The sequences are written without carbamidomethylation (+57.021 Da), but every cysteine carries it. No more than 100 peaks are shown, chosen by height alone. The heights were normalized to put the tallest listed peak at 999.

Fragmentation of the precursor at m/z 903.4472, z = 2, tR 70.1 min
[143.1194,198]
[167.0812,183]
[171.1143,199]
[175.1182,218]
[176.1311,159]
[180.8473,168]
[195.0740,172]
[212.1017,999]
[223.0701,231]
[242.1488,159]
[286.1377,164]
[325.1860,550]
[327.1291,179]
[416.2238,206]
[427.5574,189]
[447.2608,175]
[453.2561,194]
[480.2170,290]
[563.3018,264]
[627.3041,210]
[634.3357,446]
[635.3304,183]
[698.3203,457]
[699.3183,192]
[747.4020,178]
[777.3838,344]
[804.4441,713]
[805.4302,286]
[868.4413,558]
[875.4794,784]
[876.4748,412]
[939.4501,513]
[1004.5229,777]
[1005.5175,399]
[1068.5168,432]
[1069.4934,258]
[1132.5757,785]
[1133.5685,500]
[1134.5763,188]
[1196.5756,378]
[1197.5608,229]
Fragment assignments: 1132.5757 y11-CH4SO+, 875.4794 y9-CH4SO+, 1004.5229 y10-CH4SO+, 868.4413 y8+, 325.1860 internal PNL, 698.3203 y6+, 634.3357 y6-CH4SO+, 1068.5168 y10+, 876.4748 y9-CH4SO+ isotope, 1005.5175 y10-CH4SO+ isotope, 1196.5756 y11+, 480.2170 y4+, 175.1182 y1+, 627.3041 y5+, 416.2238 y4-CH4SO+, 171.1143 b2+, 143.1194 a2+, 699.3183 y6+ isotope, 327.1291 internal DPN, 286.1377 b3+, 242.1488 internal AGI
Peptide: GIDPNLQEAGIAFGM(+15.99)TR
Conf.: secure, 99%
Close rivals: none close
PTMs: oxidation on M15 | Calculated monoisotopic mass: 1804.8778 Da | Precursor mass error: +1.1 ppm | Share of listed intensity explained: 57% | Backbone bonds with an ion: 9 of 16 | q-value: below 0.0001 | Protein match: Choline transporter (proWX, A0A0H2URM9) | Species: Streptococcus pneumoniae | Neutral mass: 1804.880 Da

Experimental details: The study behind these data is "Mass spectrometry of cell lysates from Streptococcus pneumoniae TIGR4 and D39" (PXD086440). Species in the dataset: Streptococcus pneumoniae TIGR4 and Streptococcus pneumoniae D39. Recorded for this sample: strain: TIGR4; genotype: wild type; material: cell lysate; extract: size-exclusion fractions 4-5, >10 kDa, SDS-PAGE band. Digestion of the proteins employed trypsin. Acquired on Q Exactive HF.